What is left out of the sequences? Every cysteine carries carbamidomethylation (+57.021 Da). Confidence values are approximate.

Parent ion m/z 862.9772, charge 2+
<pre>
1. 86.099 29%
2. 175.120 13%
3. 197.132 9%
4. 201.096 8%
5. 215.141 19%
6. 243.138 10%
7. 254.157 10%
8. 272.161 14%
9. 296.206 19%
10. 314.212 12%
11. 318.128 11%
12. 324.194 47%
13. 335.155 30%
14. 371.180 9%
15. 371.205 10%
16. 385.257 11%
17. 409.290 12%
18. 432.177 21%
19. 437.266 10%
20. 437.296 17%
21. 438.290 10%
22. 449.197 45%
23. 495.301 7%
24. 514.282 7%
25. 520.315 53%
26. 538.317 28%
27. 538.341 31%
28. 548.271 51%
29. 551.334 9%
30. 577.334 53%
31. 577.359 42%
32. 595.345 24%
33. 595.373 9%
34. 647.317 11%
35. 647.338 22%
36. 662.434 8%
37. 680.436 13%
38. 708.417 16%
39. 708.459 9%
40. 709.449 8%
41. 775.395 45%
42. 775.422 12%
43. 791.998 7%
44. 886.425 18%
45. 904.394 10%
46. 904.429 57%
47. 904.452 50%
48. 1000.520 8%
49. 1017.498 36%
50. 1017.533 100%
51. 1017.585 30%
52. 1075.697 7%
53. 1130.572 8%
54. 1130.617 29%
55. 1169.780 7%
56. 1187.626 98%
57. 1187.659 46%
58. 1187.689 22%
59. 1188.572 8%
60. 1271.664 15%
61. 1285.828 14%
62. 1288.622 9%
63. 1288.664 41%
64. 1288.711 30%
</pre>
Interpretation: [Gln->pyro-Glu]-QIVLTGILEQVVNCR
Posterior probability: 0.99
Also possible: none
Modified residues: cyclisation to pyroglutamate on the N-terminus | Elemental formula: C75H129N21O23S | Calculated monoisotopic mass: 1723.9291 Da | Share of listed intensity explained: 58% | Bond coverage: 12 of 14 | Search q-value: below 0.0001 | Organism: Homo sapiens | Neutral mass: 1723.940 Da
Fragment matches: 86.099: L/I immonium | 175.120: y1 | 197.132: a2 | 215.141: internal-LT | 243.138: internal-LE | 272.161: internal-LTG | 314.212: internal-VLT | 318.128: y2-17 | 324.194: b3 | 335.155: y2 | 432.177: y3-17 | 449.197: y3 | 520.315: b5-18 | 538.317: b5 | 548.271: y4 | 577.334: b6-18 | 595.345: b6 | 647.338: y5 | 680.436: a7 | 708.417: b7 | 775.395: y6 | 886.425: y7-18 | 904.429: y7 | 1017.498: y8 | 1130.617: y9 | 1187.626: y10 | 1271.664: y11-17 | 1288.664: y11

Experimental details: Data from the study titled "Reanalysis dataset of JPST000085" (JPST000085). Taxonomy: Homo sapiens. Digestion enzyme: trypsin. Data acquired on TripleTOF 5600.